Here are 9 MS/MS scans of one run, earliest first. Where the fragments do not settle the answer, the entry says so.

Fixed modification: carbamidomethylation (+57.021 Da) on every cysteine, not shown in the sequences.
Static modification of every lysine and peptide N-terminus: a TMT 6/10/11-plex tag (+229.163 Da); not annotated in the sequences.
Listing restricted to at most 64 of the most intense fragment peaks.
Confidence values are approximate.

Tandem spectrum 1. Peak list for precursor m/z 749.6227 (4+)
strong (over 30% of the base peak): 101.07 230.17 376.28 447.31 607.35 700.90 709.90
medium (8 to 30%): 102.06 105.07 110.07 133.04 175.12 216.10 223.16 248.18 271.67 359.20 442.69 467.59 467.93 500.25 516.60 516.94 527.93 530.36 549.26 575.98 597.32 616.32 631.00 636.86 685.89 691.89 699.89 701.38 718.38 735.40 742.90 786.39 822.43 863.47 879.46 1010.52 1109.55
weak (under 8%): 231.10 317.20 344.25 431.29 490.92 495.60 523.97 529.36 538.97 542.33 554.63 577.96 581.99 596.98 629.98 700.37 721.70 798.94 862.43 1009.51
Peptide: RSS[Phospho]EDKQEM[Oxidation]LQTEGSQCAK
How sure: moderate
Close rivals: RS[Phospho]SEDKQEM[Oxidation]LQTEGSQCAK, very low
The fragments leave the site open.
Marked peaks for the leading candidate: 376.28 [y1]; 447.31 [y2]; 607.35 [y3]; 735.40 [y4]; 822.43 [y5]; 879.46 [y6]; 1109.55 [y8]; 442.69 [b5^2+]; 500.25 [b8^3+]; 549.26 [b9^3+]; 718.38 [y4-NH3]; 862.43 [y6-NH3]; 542.33 [b3-H3PO4]; 271.67 [b3-H3PO4^2+]; 786.39 [b5-H3PO4]; 216.10 [int(SQ)]; 231.10 [int(TE)]; 101.07 [Imm-Q]; 102.06 [Imm-E]; 133.04 [Imm-C(cam)]; 230.17 [intact tag]

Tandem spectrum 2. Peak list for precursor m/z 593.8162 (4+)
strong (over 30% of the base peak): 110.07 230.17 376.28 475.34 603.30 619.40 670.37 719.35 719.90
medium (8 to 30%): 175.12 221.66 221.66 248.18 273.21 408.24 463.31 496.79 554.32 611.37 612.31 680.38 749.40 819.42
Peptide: RRASDLAGS[Phospho]VDTGSAGSVK
How sure: high
Marked peaks: 376.28 [y1]; 475.34 [y2]; 619.40 [y4]; 408.24 [b5^2+]; 612.31 [b9^2+]; 719.35 [b11^2+]; 603.30 [b9-H2O^2+]; 670.37 [b11-H3PO4^2+]; 749.40 [b13-H3PO4^2+]; 230.17 [intact tag]

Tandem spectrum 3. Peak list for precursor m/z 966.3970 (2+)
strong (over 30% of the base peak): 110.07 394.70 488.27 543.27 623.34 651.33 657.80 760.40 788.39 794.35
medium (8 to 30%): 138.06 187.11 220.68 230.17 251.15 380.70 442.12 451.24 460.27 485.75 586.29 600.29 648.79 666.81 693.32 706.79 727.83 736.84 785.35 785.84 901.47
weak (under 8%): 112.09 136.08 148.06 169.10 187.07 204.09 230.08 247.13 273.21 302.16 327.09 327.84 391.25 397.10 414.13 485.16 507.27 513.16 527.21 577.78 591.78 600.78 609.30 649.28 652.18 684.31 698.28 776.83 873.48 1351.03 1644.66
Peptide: GSNYHLS[Phospho]DNDASDVE
How sure: very high
Marked peaks: 148.06 [y1]; 247.13 [y2]; 488.27 [b3]; 651.33 [b4]; 788.39 [b5]; 901.47 [b6]; 706.79 [b10^2+]; 485.75 [b7-H3PO4^2+]; 543.27 [b8-H3PO4^2+]; 600.29 [b9-H3PO4^2+]; 657.80 [b10-H3PO4^2+]; 698.28 [b10-NH3^2+]; 693.32 [b11-H3PO4^2+]; 736.84 [b12-H3PO4^2+]; 794.35 [b13-H3PO4^2+]; 460.27 [a3]; 623.34 [a4]; 760.40 [a5]; 873.48 [a6]; 187.07 [int(DA)]; 230.08 [int(DN)]; 251.15 [int(HL)]; 110.07 [Imm-H]; 136.08 [Imm-Y]; 230.17 [intact tag]

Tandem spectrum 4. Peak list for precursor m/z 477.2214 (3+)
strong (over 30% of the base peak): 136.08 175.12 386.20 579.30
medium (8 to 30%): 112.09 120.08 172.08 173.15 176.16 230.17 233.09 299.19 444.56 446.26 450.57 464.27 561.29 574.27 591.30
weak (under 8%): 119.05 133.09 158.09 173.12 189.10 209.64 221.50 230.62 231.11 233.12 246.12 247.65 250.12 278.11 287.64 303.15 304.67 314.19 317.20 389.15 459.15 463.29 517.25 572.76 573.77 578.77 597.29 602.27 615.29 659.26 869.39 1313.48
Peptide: S[Phospho]FDYNYRR
How sure: very high
Marked peaks: 175.12 [y1]; 247.65 [y3^2+]; 304.67 [y4^2+]; 386.20 [y5^2+]; 517.25 [y7^2+]; 659.26 [b3]; 158.09 [y1-NH3]; 314.19 [y2-NH3]; 591.30 [y4-NH3]; 869.39 [y6-NH3]; 446.26 [b2-H3PO4]; 561.29 [b3-H3PO4]; 444.56 [prec-H3PO4^3+]; 250.12 [int(YN-CO)]; 278.11 [int(YN)]; 112.09 [Imm-R-NH3]; 120.08 [Imm-F]; 136.08 [Imm-Y]; 230.17 [intact tag]

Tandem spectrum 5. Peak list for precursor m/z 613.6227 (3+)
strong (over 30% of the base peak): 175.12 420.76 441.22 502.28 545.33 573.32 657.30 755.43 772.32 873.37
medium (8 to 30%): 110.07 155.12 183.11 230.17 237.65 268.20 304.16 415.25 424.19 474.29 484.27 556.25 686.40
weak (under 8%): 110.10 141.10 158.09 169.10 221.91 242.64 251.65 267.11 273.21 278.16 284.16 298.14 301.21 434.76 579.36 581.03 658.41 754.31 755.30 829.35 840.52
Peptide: ANSALS[Phospho]LTDTDHER
How sure: very high
Marked peaks: 175.12 [y1]; 304.16 [y2]; 441.22 [y3]; 556.25 [y4]; 657.30 [y5]; 772.32 [y6]; 873.37 [y7]; 301.21 [b1]; 415.25 [b2]; 502.28 [b3]; 573.32 [b4]; 686.40 [b5]; 158.09 [y1-NH3]; 424.19 [y3-NH3]; 754.31 [y6-H2O]; 755.30 [y6-NH3]; 484.27 [b3-H2O]; 755.43 [b6-H3PO4]; 273.21 [a1]; 474.29 [a3]; 545.33 [a4]; 658.41 [a5]; 267.11 [int(HE)]; 110.07 [Imm-H]; 230.17 [intact tag]

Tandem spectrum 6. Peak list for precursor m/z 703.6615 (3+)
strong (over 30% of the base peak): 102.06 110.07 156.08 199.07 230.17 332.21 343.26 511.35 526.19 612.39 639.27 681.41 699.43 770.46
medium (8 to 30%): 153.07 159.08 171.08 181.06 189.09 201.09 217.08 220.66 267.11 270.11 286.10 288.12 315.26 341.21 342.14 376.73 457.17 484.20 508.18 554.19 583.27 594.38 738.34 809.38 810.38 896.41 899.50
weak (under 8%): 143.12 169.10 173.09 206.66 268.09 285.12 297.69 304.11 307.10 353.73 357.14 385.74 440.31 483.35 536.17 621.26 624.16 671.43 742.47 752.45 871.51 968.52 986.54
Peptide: LPATSAESESAVIS[Phospho]DGEH
How sure: very high
Marked peaks: 156.08 [y1]; 285.12 [y2]; 342.14 [y3]; 457.17 [y4]; 624.16 [y5]; 343.26 [b1]; 440.31 [b2]; 511.35 [b3]; 612.39 [b4]; 699.43 [b5]; 770.46 [b6]; 899.50 [b7]; 986.54 [b8]; 267.11 [y2-H2O]; 526.19 [y5-H3PO4]; 639.27 [y6-H3PO4]; 738.34 [y7-H3PO4]; 809.38 [y8-H3PO4]; 896.41 [y9-H3PO4]; 621.26 [y12-H3PO4^2+]; 594.38 [b4-H2O]; 681.41 [b5-H2O]; 752.45 [b6-H2O]; 968.52 [b8-H2O]; 315.26 [a1]; 483.35 [a3]; 671.43 [a5]; 742.47 [a6]; 871.51 [a7]; 159.08 [int(SA)]; 169.10 [int(PA)]; 171.08 [int(TS-H2O)]; 173.09 [int(AT)]; 189.09 [int(TS)]; 199.07 [int(ES-H2O)]; 201.09 [int(AE)]; 217.08 [int(ES)]; 270.11 [int(SAE-H2O)]; 286.10 [int(SES-H2O)]; 288.12 [int(SAE)]; 304.11 [int(SES)]; 102.06 [Imm-E]; 110.07 [Imm-H]; 230.17 [intact tag]; 810.38 [y8-H3PO4 iso1]

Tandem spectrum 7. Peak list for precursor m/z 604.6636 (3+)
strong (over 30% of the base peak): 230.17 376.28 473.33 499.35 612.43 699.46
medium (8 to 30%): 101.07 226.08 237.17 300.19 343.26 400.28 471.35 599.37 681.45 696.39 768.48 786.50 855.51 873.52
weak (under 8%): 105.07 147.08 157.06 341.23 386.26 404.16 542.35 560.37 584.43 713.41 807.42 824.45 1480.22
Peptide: LGVLSSSQNGS[Phospho]PK
How sure: very high
Marked peaks: 376.28 [y1]; 473.33 [y2]; 237.17 [y2^2+]; 343.26 [b1]; 400.28 [b2]; 499.35 [b3]; 612.43 [b4]; 699.46 [b5]; 786.50 [b6]; 873.52 [b7]; 542.35 [y3-H3PO4]; 599.37 [y4-H3PO4]; 300.19 [y4-H3PO4^2+]; 713.41 [y5-H3PO4]; 681.45 [b5-H2O]; 768.48 [b6-H2O]; 855.51 [b7-H2O]; 471.35 [a3]; 584.43 [a4]; 101.07 [Imm-Q]; 230.17 [intact tag]

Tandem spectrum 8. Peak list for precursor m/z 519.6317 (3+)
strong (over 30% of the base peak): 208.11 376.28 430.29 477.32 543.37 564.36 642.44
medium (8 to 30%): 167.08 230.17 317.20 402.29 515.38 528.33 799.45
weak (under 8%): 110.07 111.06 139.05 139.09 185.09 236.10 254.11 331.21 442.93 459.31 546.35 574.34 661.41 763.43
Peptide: SLLVSS[Phospho]PSTK
How sure: moderate
Close rivals: SLLVS[Phospho]SPSTK, very low
The fragments leave the site open.
Marked peaks for the leading candidate: 376.28 [y1]; 477.32 [y2]; 564.36 [y3]; 661.41 [y4]; 331.21 [y4^2+]; 317.20 [b1]; 430.29 [b2]; 543.37 [b3]; 642.44 [b4]; 459.31 [y2-H2O]; 546.35 [y3-H2O]; 402.29 [a2]; 515.38 [a3]; 167.08 [int(PS-H2O)]; 185.09 [int(PS)]; 230.17 [intact tag]

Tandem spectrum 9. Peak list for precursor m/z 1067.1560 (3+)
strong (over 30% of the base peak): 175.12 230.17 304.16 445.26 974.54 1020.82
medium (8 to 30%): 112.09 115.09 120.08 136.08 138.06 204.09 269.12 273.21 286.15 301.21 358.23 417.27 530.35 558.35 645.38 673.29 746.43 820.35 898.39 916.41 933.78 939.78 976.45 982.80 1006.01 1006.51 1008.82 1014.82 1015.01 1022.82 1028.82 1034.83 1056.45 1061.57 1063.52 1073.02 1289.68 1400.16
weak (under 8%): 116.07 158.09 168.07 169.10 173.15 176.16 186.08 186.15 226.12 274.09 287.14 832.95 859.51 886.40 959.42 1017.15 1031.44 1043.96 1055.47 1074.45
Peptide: AGSISTLDSLDFARYS[Phospho]DDGNRETDER
How sure: high
Marked peaks: 175.12 [y1]; 304.16 [y2]; 976.45 [y8]; 301.21 [b1]; 358.23 [b2]; 445.26 [b3]; 558.35 [b4]; 645.38 [b5]; 746.43 [b6]; 859.51 [b7]; 974.54 [b8]; 1061.57 [b9]; 1289.68 [b11]; 158.09 [y1-NH3]; 286.15 [y2-H2O]; 287.14 [y2-NH3]; 959.42 [y8-NH3]; 1074.45 [y9-NH3]; 1006.01 [b17-H3PO4^2+]; 1063.52 [b18-H3PO4^2+]; 273.21 [a1]; 417.27 [a3]; 530.35 [a4]; 112.09 [Imm-R-NH3]; 120.08 [Imm-F]; 136.08 [Imm-Y]; 230.17 [intact tag]; 1006.51 [b17-H3PO4^2+ iso1]

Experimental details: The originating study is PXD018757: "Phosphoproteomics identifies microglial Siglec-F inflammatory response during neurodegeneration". Sample source (organism): Mus musculus. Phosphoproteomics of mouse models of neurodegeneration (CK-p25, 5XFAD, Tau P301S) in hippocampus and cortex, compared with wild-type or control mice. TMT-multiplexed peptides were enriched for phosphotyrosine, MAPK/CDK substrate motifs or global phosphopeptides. Sample conditions: method: TMT labelled, phosphopeptide enrichment, LC-MS/MS. The digesting enzyme was trypsin. Fragmentation method: HCD.